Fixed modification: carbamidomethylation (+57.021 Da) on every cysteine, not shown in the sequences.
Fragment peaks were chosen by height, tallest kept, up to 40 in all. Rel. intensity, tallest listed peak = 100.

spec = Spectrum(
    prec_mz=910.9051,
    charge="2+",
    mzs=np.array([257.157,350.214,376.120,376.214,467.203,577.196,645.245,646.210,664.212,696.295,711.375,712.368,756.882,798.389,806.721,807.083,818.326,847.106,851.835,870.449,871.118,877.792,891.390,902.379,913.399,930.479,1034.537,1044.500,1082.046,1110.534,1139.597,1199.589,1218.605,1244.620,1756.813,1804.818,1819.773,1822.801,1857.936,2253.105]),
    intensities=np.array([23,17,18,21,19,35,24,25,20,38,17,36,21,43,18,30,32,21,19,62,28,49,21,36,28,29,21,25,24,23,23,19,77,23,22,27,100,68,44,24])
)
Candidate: GDADAM(ox)SLDGGYIYTAGK (60%); else something else (40%)
Neutral mass: 1819.796 Da
Annotated peaks: 798.389 (y7-NH3+) | 902.379 (precursor-NH3++) | 577.196 (b6+) | 1044.500 (y10+) | 646.210 (b7-H2O+) | 1244.620 (y12+) | 376.214 (y4+) | 664.212 (b7+)

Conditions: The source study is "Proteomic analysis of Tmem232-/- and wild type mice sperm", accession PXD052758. The sample was prepared from Mus musculus. Digestion protease: trypsin. Instrument of acquisition: timsTOF Pro. Fragments with a clear isotope pattern were recalculated as singly charged ions.